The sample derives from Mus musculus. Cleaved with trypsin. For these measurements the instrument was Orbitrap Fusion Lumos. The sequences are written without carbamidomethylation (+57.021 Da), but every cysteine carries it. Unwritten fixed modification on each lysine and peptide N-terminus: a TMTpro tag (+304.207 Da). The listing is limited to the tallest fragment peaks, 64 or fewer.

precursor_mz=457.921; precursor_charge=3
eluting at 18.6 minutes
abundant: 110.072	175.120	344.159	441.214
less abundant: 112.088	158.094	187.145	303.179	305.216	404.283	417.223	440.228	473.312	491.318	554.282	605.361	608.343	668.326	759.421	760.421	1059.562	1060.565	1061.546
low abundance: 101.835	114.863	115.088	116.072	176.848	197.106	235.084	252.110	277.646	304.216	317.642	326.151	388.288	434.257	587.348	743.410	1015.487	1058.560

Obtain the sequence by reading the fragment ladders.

Neutral precursor mass: 1370.741 Da, from m/z 457.921 at charge 3+.

y ions in order from the C-terminus, measured from water plus a proton (19.018):
y1 175.120: +156.102 = R
y2 303.179: +128.059 = Q
y3 417.223: +114.044 = N
y4 554.282: +137.059 = H
y5 668.326: +114.044 = N
The gap from the last y ion to the whole peptide (MH+) is 703.42, which corresponds to an unassigned stretch

From the N-terminus, the b series, with one proton (1.007) as its origin:
b1 404.283: +403.276 = V with the terminal +304.21
b2 491.318: +87.035 = S
b3 605.361: +114.043 = N

Across the two ladders, b 605.361 to the complement of y 668.326: 99.07 = V

VSNVNHNQR is the matched peptide, and its calculated mass is 1370.734 Da.

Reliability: 99%
Ion assignments: y1 175.120 | y2 303.179 | y3 417.223 | y4 554.282 | y4(2+) 277.646 | y5 668.326 | b1 404.283 | b2 491.318 | b3 605.361 | y1-NH3 158.094 | y5-NH3(2+) 326.151 | b2-H2O 473.312 | b3-H2O 587.348 | NH internal 252.110 | imm H 110.072 | imm R-NH3 112.088 | whole tag 305.216